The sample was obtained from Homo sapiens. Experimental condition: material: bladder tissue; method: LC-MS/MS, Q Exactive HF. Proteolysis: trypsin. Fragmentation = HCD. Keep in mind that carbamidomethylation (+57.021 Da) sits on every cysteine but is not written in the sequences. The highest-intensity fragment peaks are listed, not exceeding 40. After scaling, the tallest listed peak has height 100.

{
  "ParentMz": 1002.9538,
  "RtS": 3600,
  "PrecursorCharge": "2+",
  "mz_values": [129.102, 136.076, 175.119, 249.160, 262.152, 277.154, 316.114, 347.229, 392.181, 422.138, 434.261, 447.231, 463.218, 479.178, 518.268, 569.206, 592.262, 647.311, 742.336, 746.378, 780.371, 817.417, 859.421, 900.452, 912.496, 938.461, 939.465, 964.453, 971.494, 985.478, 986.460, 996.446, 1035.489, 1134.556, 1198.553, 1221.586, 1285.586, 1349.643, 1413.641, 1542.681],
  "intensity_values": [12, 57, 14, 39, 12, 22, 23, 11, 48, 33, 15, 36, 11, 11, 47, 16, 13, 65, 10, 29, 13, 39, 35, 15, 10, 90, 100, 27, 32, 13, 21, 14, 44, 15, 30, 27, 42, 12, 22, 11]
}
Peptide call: YLDAEQSYAM(ox)AVEAGQSR - 99%
Molecular formula: C84H129N23O32S | Theoretical neutral mass: 2003.8895 Da | Precursor error: +1.8 ppm | Intensity explained: 65% | From protein: Regulator of MON1-CCZ1 complex (RMC1, Q96DM3) | Taxon: Homo sapiens
Explained peaks:
ion	m/z
y6	647.311
Imm-Y	136.076
b3	392.181
y5	518.268
y10	1035.489
y12	1285.586
a2	249.160
y8	817.417
y4	447.231
y10-CH4SO	971.494
y11	1198.553
y7	746.378
y12-CH4SO	1221.586
y9	964.453
int. DAE	316.114
y13	1413.641
b2	277.154
y11-CH4SO	1134.556
y9-CH4SO	900.452
y1	175.119
b5	592.262
y13-CH4SO	1349.643
y2	262.152
b4	463.218
y14	1542.681